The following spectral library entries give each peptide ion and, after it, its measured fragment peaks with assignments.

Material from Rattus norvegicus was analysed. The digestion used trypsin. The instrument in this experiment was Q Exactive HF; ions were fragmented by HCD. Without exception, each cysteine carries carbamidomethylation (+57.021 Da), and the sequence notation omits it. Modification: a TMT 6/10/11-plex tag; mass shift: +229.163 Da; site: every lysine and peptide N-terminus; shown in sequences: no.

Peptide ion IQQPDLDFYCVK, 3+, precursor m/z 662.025
-----
- pico 102.056 intens. 0.15
- pico 110.072 intens. 0.12
- pico 120.081 intens. 1.00 "imm. F"
- pico 133.043 intens. 0.13 "imm. C(cam)"
- pico 136.076 intens. 0.93 "imm. Y"
- pico 175.119 intens. 0.11
- pico 181.097 intens. 0.09
- pico 213.087 intens. 0.22 "int(PD)"
- pico 230.171 intens. 0.39 "whole tag"
- pico 283.142 intens. 0.08
- pico 315.261 intens. 0.12 "a1"
- pico 343.255 intens. 0.25 "b1"
- pico 376.276 intens. 0.98 "y1"
- pico 377.284 intens. 0.11
- pico 378.241 intens. 0.11
- pico 441.199 intens. 0.27 "int(PDLD)"
- pico 471.314 intens. 0.23 "b2"
- pico 475.266 intens. 0.10
- pico 475.344 intens. 0.64 "y2"
- pico 506.319 intens. 0.19
- pico 571.381 intens. 0.09 "a3"
- pico 588.347 intens. 0.08
- pico 590.336 intens. 0.19
- pico 599.372 intens. 0.73 "b3"
- pico 618.411 intens. 0.10
- pico 633.382 intens. 0.35
- pico 635.377 intens. 0.73 "y3"
- pico 674.411 intens. 0.10
- pico 675.381 intens. 0.24
- pico 704.417 intens. 0.09
- pico 743.376 intens. 0.11
- pico 788.443 intens. 0.22
- pico 798.440 intens. 0.31 "y4"
- pico 811.452 intens. 0.32 "b5"
- pico 904.501 intens. 0.21
- pico 917.506 intens. 0.11
- pico 979.565 intens. 0.10
- pico 1039.563 intens. 0.62 "b7"
- pico 1164.696 intens. 0.10
- pico 1186.633 intens. 0.15 "b8"
-----
Confidence: 99%

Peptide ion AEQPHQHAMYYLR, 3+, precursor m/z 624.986
-----
- pico 101.072 intens. 0.08 "imm. Q"
- pico 110.072 intens. 0.30 "imm. H"
- pico 136.076 intens. 0.08 "imm. Y"
- pico 175.119 intens. 0.25 "y1"
- pico 207.124 intens. 0.10
- pico 217.415 intens. 0.18
- pico 230.170 intens. 0.32 "whole tag"
- pico 248.181 intens. 0.14
- pico 376.276 intens. 0.20
- pico 382.716 intens. 0.25
- pico 396.714 intens. 0.14 "b5²⁺"
- pico 405.226 intens. 0.11
- pico 430.251 intens. 0.15 "b2"
- pico 460.746 intens. 0.11 "b6²⁺"
- pico 477.244 intens. 0.07 "y7²⁺"
- pico 529.272 intens. 0.10 "b7²⁺"
- pico 532.764 intens. 0.07
- pico 558.309 intens. 0.36 "b3"
- pico 564.796 intens. 0.07 "b8²⁺"
- pico 593.308 intens. 0.06
- pico 593.864 intens. 0.14
- pico 594.357 intens. 1.00
- pico 603.331 intens. 0.07
- pico 604.326 intens. 0.07
- pico 615.828 intens. 0.09
- pico 616.325 intens. 0.17
- pico 617.321 intens. 0.11
- pico 619.306 intens. 0.09 "precursor-NH3³⁺"
- pico 619.652 intens. 0.08
- pico 626.796 intens. 0.22
- pico 745.370 intens. 0.13 "y5"
- pico 792.421 intens. 0.15 "b5"
- pico 816.412 intens. 0.28 "y6"
- pico 859.430 intens. 0.06
- pico 920.489 intens. 0.08 "b6"
- pico 953.465 intens. 0.31 "y7"
- pico 1081.519 intens. 0.13 "y8"
- pico 1091.562 intens. 0.14
- pico 1092.552 intens. 0.11
- pico 1093.574 intens. 0.13
-----
Confidence: 99%

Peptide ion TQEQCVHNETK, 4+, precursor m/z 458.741
-----
- pico 101.072 intens. 0.28 "imm. Q"
- pico 102.056 intens. 0.54 "imm. E"
- pico 110.072 intens. 1.00 "imm. H"
- pico 133.043 intens. 0.21 "imm. C(cam)"
- pico 159.077 intens. 0.11
- pico 175.119 intens. 0.48
- pico 216.768 intens. 0.70
- pico 230.171 intens. 0.67 "whole tag"
- pico 232.113 intens. 0.12
- pico 237.136 intens. 0.13 "int(VH)"
- pico 240.098 intens. 0.15
- pico 241.082 intens. 0.12
- pico 246.157 intens. 0.21
- pico 248.181 intens. 0.30
- pico 287.192 intens. 0.11
- pico 301.245 intens. 0.14
- pico 313.208 intens. 0.26
- pico 329.239 intens. 0.27
- pico 331.218 intens. 0.45 "b1"
- pico 348.245 intens. 0.43
- pico 376.276 intens. 0.86 "y1"
- pico 386.261 intens. 0.87
- pico 397.166 intens. 0.14 "int(CVH)"
- pico 415.251 intens. 0.11
- pico 429.239 intens. 0.35 "y5²⁺"
- pico 430.287 intens. 0.15
- pico 433.227 intens. 0.15
- pico 477.323 intens. 0.42 "y2"
- pico 478.772 intens. 0.13 "y6²⁺"
- pico 483.250 intens. 0.14
- pico 504.333 intens. 0.14
- pico 505.253 intens. 0.12
- pico 557.269 intens. 0.15
- pico 558.788 intens. 0.29 "y7²⁺"
- pico 588.321 intens. 0.37 "b3"
- pico 606.364 intens. 0.25 "y3"
- pico 613.807 intens. 0.16 "y8-H2O²⁺"
- pico 614.300 intens. 0.23 "y8-NH3²⁺"
- pico 720.412 intens. 0.55 "y4"
- pico 857.470 intens. 0.18 "y5"
-----
Confidence: 99%

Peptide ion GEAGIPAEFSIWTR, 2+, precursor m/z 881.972
-----
- pico 120.081 intens. 0.09 "imm. F"
- pico 159.092 intens. 0.14 "imm. W"
- pico 175.119 intens. 0.30 "y1"
- pico 216.878 intens. 0.06
- pico 216.899 intens. 0.13
- pico 216.921 intens. 0.09
- pico 230.171 intens. 0.37 "whole tag"
- pico 259.141 intens. 0.09 "y2-NH3"
- pico 287.192 intens. 0.10 "b1"
- pico 298.141 intens. 0.12 "int(PAE)"
- pico 329.238 intens. 0.08
- pico 376.275 intens. 0.17
- pico 388.238 intens. 0.09 "a2"
- pico 416.234 intens. 0.36 "b2"
- pico 445.217 intens. 0.14 "y3-NH3"
- pico 462.245 intens. 0.08 "y3"
- pico 487.272 intens. 0.20 "b3"
- pico 544.294 intens. 0.51 "b4"
- pico 629.384 intens. 0.39 "a5"
- pico 631.324 intens. 0.07
- pico 657.378 intens. 1.00 "b5"
- pico 701.441 intens. 0.15
- pico 809.431 intens. 0.21 "y6"
- pico 825.466 intens. 0.09 "b7"
- pico 872.969 intens. 0.14 "precursor-H2O²⁺"
- pico 873.459 intens. 0.14 "precursor-NH3²⁺"
- pico 950.458 intens. 0.09
- pico 954.511 intens. 0.22 "b8"
- pico 1063.547 intens. 0.08
- pico 1106.565 intens. 0.91 "y9"
- pico 1170.603 intens. 0.07 "b10-H2O"
- pico 1188.589 intens. 0.11
- pico 1189.621 intens. 0.08
- pico 1276.675 intens. 0.13 "y11"
- pico 1277.676 intens. 0.13 "y11 isotope"
- pico 1301.698 intens. 0.08 "b11"
- pico 1347.726 intens. 0.16
- pico 1533.775 intens. 0.10
- pico 1604.800 intens. 0.12
- pico 1605.824 intens. 0.34
-----
Confidence: 99%

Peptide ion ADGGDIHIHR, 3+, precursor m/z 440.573
-----
- pico 102.055 intens. 0.12
- pico 110.072 intens. 1.00 "imm. H"
- pico 112.087 intens. 0.11 "imm. R-NH3"
- pico 156.077 intens. 0.08
- pico 158.092 intens. 0.09 "y1-NH3"
- pico 166.062 intens. 0.07
- pico 175.119 intens. 0.61 "y1"
- pico 217.825 intens. 0.06
- pico 217.851 intens. 0.24
- pico 223.156 intens. 0.08 "int(IH-CO)"
- pico 230.171 intens. 0.37 "whole tag"
- pico 248.182 intens. 0.15
- pico 251.150 intens. 0.10 "int(IH)"
- pico 281.664 intens. 0.29 "y4²⁺"
- pico 304.301 intens. 0.06
- pico 312.178 intens. 0.20 "y2"
- pico 345.199 intens. 0.09
- pico 376.276 intens. 0.27
- pico 408.235 intens. 0.12 "y3-NH3"
- pico 410.234 intens. 0.07
- pico 416.236 intens. 0.09 "b2"
- pico 422.258 intens. 0.08
- pico 425.264 intens. 0.43 "y3"
- pico 447.313 intens. 0.29
- pico 466.926 intens. 0.10
- pico 480.783 intens. 0.06
- pico 497.307 intens. 0.07
- pico 530.277 intens. 0.06 "b4"
- pico 562.323 intens. 0.17 "y4"
- pico 572.339 intens. 0.06
- pico 573.323 intens. 0.09
- pico 576.302 intens. 0.06
- pico 580.344 intens. 0.24
- pico 580.845 intens. 0.29
- pico 583.301 intens. 0.06
- pico 626.352 intens. 0.06
- pico 645.306 intens. 0.68 "b5"
- pico 724.355 intens. 0.06
- pico 740.386 intens. 0.07 "b6-H2O"
- pico 758.391 intens. 0.18 "b6"
-----
Confidence: 98%